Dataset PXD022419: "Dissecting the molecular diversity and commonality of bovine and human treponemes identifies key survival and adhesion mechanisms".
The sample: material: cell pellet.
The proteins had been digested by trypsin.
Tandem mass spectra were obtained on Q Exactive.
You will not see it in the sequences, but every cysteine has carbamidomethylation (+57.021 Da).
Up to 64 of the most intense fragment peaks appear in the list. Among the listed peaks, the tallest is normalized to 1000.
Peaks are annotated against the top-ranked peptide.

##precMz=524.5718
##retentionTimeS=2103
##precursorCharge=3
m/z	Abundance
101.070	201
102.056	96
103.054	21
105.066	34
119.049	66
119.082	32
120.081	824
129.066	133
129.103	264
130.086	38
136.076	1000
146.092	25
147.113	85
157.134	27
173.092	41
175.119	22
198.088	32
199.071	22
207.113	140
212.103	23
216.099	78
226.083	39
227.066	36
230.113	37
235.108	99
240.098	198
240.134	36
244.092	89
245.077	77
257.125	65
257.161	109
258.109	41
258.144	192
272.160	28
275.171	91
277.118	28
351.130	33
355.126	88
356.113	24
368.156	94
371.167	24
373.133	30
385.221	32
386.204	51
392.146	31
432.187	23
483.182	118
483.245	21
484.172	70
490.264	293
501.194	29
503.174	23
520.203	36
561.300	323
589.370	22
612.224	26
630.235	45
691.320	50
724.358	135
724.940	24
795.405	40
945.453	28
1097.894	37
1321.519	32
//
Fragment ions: [(136.076, "imm Y"), (120.081, "imm F"), (561.300, "y5+"), (490.264, "y4+"), (129.103, "y1-H2O+"), (101.070, "imm Q"), (240.098, "b2-H2O+"), (258.144, "y2-NH3+"), (207.113, "internal AY-CO"), (724.358, "y6+"), (483.182, "b4-H2O+"), (257.161, "y2-H2O+"), (235.108, "internal AY"), (102.056, "a1+"), (368.156, "b3-H2O+"), (275.171, "y2+"), (244.092, "internal QD"), (355.126, "internal QDE-H2O"), (147.113, "y1+"), (216.099, "internal SQ"), (245.077, "internal DE"), (484.172, "b4-NH3+"), (257.125, "internal QQ"), (386.204, "y3-NH3+"), (630.235, "b5+"), (258.109, "b2+"), (795.405, "y7+"), (130.086, "y1-NH3+"), (230.113, "a2+"), (520.203, "internal QDEF"), (227.066, "internal DE-H2O"), (385.221, "y3-H2O+"), (198.088, "internal SQ-H2O"), (392.146, "internal DEF"), (373.133, "internal QDE"), (501.194, "b4+"), (277.118, "internal EF"), (612.224, "b5-H2O+")]
Candidate: EQQDEFAYASQQK (prob. 99%)
PTMs: none
Theoretical neutral mass: 1570.6900 Da
Precursor error: +2.3 ppm
Protein match: Acetyl-CoA C-acetyltransferase (atoB, A0A0B7GYD1)
Neutral mass: 1570.694 Da
Order not shown by the fragments: E1-Q2, Q3-D4, S10-Q11